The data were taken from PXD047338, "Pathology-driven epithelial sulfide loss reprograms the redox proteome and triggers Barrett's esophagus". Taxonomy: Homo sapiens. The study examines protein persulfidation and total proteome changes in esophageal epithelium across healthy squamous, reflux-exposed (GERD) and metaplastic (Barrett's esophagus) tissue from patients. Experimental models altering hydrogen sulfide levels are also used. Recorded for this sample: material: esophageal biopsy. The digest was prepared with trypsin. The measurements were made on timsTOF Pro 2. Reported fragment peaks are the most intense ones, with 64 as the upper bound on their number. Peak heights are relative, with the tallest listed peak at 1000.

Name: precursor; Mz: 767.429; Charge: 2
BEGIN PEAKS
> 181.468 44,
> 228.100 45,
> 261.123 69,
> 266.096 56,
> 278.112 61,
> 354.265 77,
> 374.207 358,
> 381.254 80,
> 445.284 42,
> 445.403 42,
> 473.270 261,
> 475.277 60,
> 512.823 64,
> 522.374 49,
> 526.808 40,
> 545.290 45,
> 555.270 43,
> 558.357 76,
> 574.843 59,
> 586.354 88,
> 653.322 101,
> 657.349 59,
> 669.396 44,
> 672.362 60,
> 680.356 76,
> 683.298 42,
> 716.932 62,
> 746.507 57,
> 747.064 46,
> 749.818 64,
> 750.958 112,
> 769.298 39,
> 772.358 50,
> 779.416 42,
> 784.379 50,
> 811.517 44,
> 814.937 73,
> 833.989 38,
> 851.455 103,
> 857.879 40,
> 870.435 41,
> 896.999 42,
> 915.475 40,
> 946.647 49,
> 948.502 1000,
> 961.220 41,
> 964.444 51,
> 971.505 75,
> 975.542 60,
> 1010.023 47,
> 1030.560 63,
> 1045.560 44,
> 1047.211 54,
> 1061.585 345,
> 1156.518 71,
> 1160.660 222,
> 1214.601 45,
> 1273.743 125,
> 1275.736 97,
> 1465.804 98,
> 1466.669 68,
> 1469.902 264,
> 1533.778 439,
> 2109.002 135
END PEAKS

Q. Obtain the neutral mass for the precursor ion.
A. Neutral mass: 1532.843 Da; formula: (m/z − 1.00728) × 2.

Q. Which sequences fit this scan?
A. M[Oxidation]ILVLPVVFETEK
Conf.: 99%

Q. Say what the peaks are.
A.
261.123 b2+
374.207 b3+
445.284 a4+
473.270 b4+
586.354 b5+
653.322 y5+
851.455 y7+
948.502 y8+
1061.585 y9+
1160.660 y10+
1273.743 y11+

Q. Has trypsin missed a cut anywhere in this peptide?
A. It has none.

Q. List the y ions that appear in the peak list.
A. y5, y7, y8, y9, y10 and y11.

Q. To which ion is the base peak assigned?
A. m/z 948.502 is identified as y8+, representing the last 8 residues (PVVFETEK), charge 1+.

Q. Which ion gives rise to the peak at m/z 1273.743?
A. What appears at m/z 1273.743 is y11+, namely the last 11 residues (LVLPVVFETEK), charge 1+.